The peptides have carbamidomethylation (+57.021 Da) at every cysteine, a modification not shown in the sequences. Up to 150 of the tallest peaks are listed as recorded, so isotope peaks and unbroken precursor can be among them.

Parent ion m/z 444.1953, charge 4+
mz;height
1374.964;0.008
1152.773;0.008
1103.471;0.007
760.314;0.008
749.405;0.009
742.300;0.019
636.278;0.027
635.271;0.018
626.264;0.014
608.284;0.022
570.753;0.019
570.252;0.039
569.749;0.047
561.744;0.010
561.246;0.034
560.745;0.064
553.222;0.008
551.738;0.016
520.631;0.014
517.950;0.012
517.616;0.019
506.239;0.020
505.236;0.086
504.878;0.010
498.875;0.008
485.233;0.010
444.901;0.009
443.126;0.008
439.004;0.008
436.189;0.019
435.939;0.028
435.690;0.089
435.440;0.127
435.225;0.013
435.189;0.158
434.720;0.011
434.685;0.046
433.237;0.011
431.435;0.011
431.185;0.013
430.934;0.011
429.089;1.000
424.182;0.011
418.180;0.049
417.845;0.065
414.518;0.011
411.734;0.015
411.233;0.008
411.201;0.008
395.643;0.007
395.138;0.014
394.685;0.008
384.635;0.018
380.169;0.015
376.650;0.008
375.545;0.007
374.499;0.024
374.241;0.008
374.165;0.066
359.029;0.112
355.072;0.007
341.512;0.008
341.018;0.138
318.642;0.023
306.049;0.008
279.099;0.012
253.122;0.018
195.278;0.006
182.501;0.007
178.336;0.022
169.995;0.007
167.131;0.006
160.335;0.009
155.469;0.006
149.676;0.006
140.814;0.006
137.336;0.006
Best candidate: AHAHEFEQSTMNESR, low, 60%
Peak identities:
253.122: y4++
318.642: y5++
374.165: y3-NH3+
380.169: b10+++
504.878: b13+++
505.236: y4+
506.239: y4+ isotope
560.745: b10-H2O++
561.246: b10-H2O++ isotope
561.744: b10-H2O++ 2nd isotope
569.749: b10++
570.252: b10++ isotope
570.753: b10++ 2nd isotope
626.264: b11-H2O++
635.271: b11++
636.278: y5+

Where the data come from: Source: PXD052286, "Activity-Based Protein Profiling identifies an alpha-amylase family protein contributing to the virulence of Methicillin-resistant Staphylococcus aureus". The analysed material came from Staphylococcus aureus. Sample details: strain: USA300 JE2; material: cells; medium: tryptic soy agar with 100 mM MgCl2; time: 24 h growth; extract: streptavidin enrichment of probe-labelled proteins. Digestion protease: trypsin. Fragment spectra were generated by CID and measured on LTQ Orbitrap.